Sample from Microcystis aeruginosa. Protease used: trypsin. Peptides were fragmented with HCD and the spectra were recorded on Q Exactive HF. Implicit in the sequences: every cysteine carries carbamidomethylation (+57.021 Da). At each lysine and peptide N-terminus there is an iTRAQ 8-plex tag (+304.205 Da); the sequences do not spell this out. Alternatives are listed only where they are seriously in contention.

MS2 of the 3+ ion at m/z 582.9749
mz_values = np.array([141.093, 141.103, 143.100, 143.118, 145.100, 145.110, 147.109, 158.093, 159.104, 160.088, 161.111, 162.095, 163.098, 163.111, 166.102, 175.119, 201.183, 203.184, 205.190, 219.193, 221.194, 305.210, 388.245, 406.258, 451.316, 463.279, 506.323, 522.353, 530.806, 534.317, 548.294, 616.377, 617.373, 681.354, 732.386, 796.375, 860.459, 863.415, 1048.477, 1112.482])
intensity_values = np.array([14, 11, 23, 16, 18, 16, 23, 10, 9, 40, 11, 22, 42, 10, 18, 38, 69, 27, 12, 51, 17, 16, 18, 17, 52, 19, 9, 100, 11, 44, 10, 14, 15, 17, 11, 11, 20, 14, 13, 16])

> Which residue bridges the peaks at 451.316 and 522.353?
Gap 71.037: alanine (A), residue mass 71.037.

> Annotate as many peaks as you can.
522.353 y(2)
451.316 y(1)
534.317 b(3)
463.279 b(2)
681.354 b(4)
406.258 b(1)
305.210 cleaved tag
1112.482 b(9)
1048.477 b(9)-64
796.375 b(5)
506.323 a(3)

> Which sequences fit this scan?
TGAM[Oxidation]DSGDGIAK
Probability correct: 99%

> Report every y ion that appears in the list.
y1 and y2.

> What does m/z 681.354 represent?
m/z 681.354 is assigned as b(4), that is, the first 4 residues (TGAM), charge 1+.

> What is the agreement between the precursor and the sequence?
m/z calculated: 582.9766. Resulting error: -2.9 ppm.